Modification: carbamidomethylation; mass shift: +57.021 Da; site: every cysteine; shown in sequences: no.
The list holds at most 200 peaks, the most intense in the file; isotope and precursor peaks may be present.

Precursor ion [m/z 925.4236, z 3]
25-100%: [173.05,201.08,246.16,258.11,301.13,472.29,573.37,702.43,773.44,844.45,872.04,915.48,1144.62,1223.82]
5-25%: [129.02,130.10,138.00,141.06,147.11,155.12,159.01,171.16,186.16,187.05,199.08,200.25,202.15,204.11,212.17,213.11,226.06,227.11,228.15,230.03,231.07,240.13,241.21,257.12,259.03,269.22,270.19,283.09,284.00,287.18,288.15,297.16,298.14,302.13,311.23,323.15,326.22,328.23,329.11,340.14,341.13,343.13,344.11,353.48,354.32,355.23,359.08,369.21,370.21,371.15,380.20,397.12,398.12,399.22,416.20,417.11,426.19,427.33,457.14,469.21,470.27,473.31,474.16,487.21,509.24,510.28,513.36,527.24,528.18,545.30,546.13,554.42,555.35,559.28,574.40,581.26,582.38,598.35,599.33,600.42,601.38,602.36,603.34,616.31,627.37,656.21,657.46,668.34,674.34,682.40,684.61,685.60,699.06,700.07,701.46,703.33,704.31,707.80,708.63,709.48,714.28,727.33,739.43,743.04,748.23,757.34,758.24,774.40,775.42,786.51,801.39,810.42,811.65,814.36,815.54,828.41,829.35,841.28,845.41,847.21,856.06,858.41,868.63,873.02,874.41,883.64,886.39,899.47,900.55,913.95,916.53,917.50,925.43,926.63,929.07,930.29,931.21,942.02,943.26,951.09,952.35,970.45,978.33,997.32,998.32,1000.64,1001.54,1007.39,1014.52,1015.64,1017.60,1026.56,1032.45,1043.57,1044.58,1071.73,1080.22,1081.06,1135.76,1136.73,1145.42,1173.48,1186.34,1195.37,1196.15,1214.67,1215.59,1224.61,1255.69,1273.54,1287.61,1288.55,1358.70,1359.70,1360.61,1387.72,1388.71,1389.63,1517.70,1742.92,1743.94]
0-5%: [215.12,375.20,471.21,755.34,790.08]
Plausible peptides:
#1 AEGAGTEEEGTPKEN(deam)ETQAAAETPEVK | 85%
Mods: deamidation on N15
Calculated monoisotopic mass: 2773.2414 Da
Explained intensity: 44%
Cleavages seen: 22 of 26
Source protein: Brain abundant membrane attached signal protein 1 (BASP1, A0A8D0PSH7)
Residues: 26-52
Organism: Sus scrofa
Precursor neutral mass: 2773.249 Da
Order not fixed by the main ion series: A1-E2, G10-T11, P12-K13, E14-N15
Ions assigned: y1 (147.11) | a2 (173.05) | b2 (201.08) | b3-H2O (240.13) | y2 (246.16) | b3 (258.11) | a4 (301.13) | b4 (329.11) | y3 (375.20) | b6-H2O (469.21) | y4 (472.29) | y4 isotope (473.31) | b6 (487.21) | y5-H2O (555.35) | y5 (573.37) | y5 isotope (574.40) | b7-H2O (598.35) | b7 (616.31) | y6 (702.43) | y6 isotope (703.33) | b8-H2O (727.33) | y7 (773.44) | y7 isotope (774.40) | y8 (844.45) | y8 isotope (845.41) | y16++ (872.04) | b9 (874.41) | y9 (915.48) | y9 isotope (916.53) | y18++ (951.09) | y19++ (1015.64) | y10-NH3 (1026.56) | b11 (1032.45) | y10 (1043.57) | y10 isotope (1044.58) | y20++ (1080.22) | y11 (1144.62) | y22++ (1195.37) | y23++ (1223.82) | y12 (1273.54) | y25++ (1287.61) | y14 (1517.70) | y16 (1742.92) | y16 isotope (1743.94)

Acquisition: Organism: Sus scrofa domesticus. The digest was prepared with trypsin. Note that the data were acquired on Orbitrap Fusion with HCD fragmentation. Fragment masses are of low resolution, good to about 0.5 m/z.